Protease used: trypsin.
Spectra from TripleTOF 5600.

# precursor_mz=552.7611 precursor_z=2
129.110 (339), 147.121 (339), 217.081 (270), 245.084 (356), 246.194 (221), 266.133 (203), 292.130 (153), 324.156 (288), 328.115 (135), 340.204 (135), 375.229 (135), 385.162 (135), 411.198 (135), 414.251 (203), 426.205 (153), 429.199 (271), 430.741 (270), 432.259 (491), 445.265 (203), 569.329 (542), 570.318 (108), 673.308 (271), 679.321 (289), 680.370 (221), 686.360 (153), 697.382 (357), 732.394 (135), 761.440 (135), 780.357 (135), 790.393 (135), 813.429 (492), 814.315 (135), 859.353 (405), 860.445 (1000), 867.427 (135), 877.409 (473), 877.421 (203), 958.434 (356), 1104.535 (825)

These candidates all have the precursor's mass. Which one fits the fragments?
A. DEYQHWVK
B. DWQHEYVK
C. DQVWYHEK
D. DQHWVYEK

(A)
A count of matched b and y ions gives 8 for A, 2 for B, 1 for C and 1 for D.

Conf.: confident
Peaks accounted for: 217.081 (a2), 245.084 (b2), 246.194 (y2), 266.133 (internal QH), 292.130 (internal YQ), 324.156 (internal HW), 328.115 (b5-H2O 2+), 414.251 (y3-H2O), 429.199 (internal YQH), 430.741 (y6 2+), 432.259 (y3), 569.329 (y4), 680.370 (y5-NH3), 697.382 (y5), 859.353 (b6), 860.445 (y6), 958.434 (b7), 1104.535 (p)